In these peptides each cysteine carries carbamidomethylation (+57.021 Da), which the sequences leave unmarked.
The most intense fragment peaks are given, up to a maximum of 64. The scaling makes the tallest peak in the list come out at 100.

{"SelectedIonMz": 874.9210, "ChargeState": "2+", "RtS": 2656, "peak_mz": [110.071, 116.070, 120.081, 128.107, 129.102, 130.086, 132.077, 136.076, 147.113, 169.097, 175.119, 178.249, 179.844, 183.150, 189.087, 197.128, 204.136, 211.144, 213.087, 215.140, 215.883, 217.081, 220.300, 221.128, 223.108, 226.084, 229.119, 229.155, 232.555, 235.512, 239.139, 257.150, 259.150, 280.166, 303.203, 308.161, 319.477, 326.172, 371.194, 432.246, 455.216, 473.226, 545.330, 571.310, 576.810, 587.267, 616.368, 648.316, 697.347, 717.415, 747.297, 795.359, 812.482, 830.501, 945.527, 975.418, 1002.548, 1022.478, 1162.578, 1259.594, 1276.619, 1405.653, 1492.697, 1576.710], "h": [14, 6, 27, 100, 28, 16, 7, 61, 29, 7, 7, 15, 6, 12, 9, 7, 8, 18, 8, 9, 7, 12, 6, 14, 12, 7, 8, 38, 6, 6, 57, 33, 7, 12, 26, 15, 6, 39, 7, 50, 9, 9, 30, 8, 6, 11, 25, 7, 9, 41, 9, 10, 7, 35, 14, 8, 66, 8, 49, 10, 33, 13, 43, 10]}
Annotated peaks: 147.113 y_1 +K, 303.203 y_3 +GV, 432.246 y_4 +E, 545.330 y_5 +I, 616.368 y_6 +A, 717.415 y_7 +T, 830.501 y_8 +L, 945.527 y_9 +D, 1002.548 y_10 +G, 1162.578 y_11 +C, 1276.619 y_12 +N, 1405.653 y_13 +E, 1492.697 y_14 +S, 257.150 b_2 +(ac)-IT, 473.226 b_4 +SE, 587.267 b_5 +N, 747.297 b_6 +C, 129.102 y_1-H2O, 130.086 y_1-NH3, 812.482 y_8-H2O, 1259.594 y_12-NH3, 1576.710 y_15-NH3, 239.139 b_2-H2O, 326.172 b_3-H2O, 455.216 b_4-H2O, 128.107 a_1, 229.155 a_2, 189.087 int. TS, 197.128 int. LT-H2O, 215.140 int. LT, 217.081 int. SE, 229.119 int. DL, 371.194 int. AIEG
Interpretation: (ac)-ITSENCGDLTAIEGVK
Reliability: more likely than not
Observed mass: 1747.827 Da

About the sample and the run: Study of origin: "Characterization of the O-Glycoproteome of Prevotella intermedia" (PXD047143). The sample comes from Prevotella intermedia ATCC 25611 = DSM 20706. Conditions of this sample: strain: ATCC 25611. Proteins were cut into peptides with trypsin. Spectra from Orbitrap Fusion Lumos.